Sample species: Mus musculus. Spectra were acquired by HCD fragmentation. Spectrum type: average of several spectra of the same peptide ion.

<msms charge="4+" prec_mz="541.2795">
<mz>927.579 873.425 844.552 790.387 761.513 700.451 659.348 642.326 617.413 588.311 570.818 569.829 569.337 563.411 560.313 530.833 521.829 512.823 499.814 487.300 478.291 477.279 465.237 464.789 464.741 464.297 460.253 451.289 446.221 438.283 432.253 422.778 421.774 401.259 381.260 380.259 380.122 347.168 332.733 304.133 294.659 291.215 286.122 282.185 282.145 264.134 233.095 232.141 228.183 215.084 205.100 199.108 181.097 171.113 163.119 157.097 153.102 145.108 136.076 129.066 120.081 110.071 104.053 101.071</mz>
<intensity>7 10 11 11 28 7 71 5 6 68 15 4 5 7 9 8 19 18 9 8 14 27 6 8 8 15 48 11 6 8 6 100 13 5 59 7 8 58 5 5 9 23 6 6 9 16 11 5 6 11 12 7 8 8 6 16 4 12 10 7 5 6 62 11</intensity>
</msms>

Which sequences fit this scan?
[+144.1021]-SDLQAMTMPTT[+79.9663]PTK[+144.1021]K[+144.1021]
Match confidence: 98%
Also possible: none

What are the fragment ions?
  291.22 y1
  563.41 y2
  332.73 y3(2+)
  761.51 y4
  381.26 y4(2+)
  570.82 y7(2+)
  232.14 b1
  347.17 b2
  460.25 b3
  588.31 b4
  659.35 b5
  790.39 b6
  844.55 y5-H3PO4
  422.78 y5-H3PO4(2+)
  521.83 y7-H3PO4(2+)
  642.33 b5-NH3
  873.43 b7-H2O
  432.25 a3
  560.31 a4
  171.11 internal PT-CO
  181.10 internal PT-H2O
  199.11 internal PT
  205.10 internal MT-CO
  215.08 internal MT-H2O
  233.10 internal MT
  286.12 internal AMT-H2O
  304.13 internal AMT
  380.12 internal PTT[+79.9663]
  101.07 imm. Q
  104.05 imm. M
  145.11 tag ion